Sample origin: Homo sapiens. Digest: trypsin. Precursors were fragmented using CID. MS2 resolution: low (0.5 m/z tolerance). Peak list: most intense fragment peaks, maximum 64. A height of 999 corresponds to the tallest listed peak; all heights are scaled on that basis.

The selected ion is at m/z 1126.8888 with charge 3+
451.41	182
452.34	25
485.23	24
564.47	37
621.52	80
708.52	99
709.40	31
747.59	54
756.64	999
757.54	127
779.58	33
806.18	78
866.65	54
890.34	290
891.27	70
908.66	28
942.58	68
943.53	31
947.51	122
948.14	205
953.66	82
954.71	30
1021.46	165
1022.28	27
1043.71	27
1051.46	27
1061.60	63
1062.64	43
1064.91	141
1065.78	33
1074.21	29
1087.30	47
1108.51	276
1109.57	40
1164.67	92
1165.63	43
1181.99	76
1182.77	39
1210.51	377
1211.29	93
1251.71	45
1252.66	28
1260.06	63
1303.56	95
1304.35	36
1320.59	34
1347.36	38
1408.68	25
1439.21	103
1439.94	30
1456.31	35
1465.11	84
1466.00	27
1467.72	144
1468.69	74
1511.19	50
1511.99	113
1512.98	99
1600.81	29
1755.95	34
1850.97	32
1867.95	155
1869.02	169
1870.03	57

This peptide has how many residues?
Number of residues: 32.

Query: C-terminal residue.
Lysine (K)

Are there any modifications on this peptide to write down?
Yes, it bears acetylation on the N-terminus, carbamidomethylation on C23 and a TMTpro tag on K32.

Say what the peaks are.
y1 (451.41), y1 isotope (452.34), b6-H2O (485.23), y2 (564.47), y3 (621.52), y4 (708.52), y4 isotope (709.40), y12++ (756.64), y5 (779.58), y13++ (806.18), y6 (866.65), y15++ (890.34), b11-H2O (942.58), b11-H2O isotope (943.53), y16++ (947.51), y7 (953.66), y7 isotope (954.71), y17++ (1021.46), y18++ (1064.91), y19++ (1108.51), b13 (1164.67), b13 isotope (1165.63), y21++ (1210.51), b14 (1251.71), b14 isotope (1252.66), y23++ (1303.56), b15-H2O (1320.59), y26++ (1439.21), b31++ (1465.11), b16-H2O or y27++ (1467.72), y12 (1511.99), y12 isotope (1512.98), b17 (1600.81), b20 (1867.95), b20 isotope (1869.02)

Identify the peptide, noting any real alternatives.
[Acetyl]-ASASSGPSSSVGFSSFDPAVPSC[Carbamidomethyl]TLSSASGIK[TMTpro]
How sure: near certain

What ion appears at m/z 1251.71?
mz=1251.71; ion=b14; description=the first 14 residues (ASASSGPSSSVGFS), charge 1+

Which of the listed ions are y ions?
y1, y2, y3, y4, y5, y6, y7, y12, y13, y15, y16, y17, y18, y19, y21, y23 and y26.

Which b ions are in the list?
b13, b14, b17, b20 and b31.

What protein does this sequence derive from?
Isoform 2 of Phosphatidylinositol 4-phosphate 5-kinase type-1 alpha (PIP5K1A, Q99755-2), residues 2 to 33.